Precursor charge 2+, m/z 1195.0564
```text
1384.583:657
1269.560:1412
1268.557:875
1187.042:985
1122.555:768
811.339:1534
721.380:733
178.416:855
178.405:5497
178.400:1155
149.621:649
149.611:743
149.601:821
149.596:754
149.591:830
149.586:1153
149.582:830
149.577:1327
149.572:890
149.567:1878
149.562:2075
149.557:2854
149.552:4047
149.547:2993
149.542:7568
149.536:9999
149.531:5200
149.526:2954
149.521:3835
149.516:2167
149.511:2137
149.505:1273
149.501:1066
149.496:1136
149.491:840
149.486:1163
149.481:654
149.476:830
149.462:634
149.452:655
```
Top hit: (tmtpro)-SNTNWVDITQDFEEAC(cam)R
Estimated confidence: uncertain, 60%
Peak labels:
```text
1384.583:657 [none]
1269.560:1412 [none]
1268.557:875 [y10]
1187.042:985 [none]
1122.555:768 [none]
811.339:1534 [y6]
721.380:733 [b4]
178.416:855 [none]
178.405:5497 [none]
178.400:1155 [none]
149.621:649 [none]
149.611:743 [none]
149.601:821 [none]
149.596:754 [none]
149.591:830 [none]
149.586:1153 [none]
149.582:830 [none]
149.577:1327 [none]
149.572:890 [none]
149.567:1878 [none]
149.562:2075 [none]
149.557:2854 [none]
149.552:4047 [none]
149.547:2993 [none]
149.542:7568 [none]
149.536:9999 [none]
149.531:5200 [none]
149.526:2954 [none]
149.521:3835 [none]
149.516:2167 [none]
149.511:2137 [none]
149.505:1273 [none]
149.501:1066 [none]
149.496:1136 [none]
149.491:840 [none]
149.486:1163 [none]
149.481:654 [none]
149.476:830 [none]
149.462:634 [none]
149.452:655 [none]
```

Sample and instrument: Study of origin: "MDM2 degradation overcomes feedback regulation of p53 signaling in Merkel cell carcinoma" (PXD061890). The sample material stems from Homo sapiens. Protease for the digest: trypsin. Run on Orbitrap Fusion Lumos, fragmented with HCD.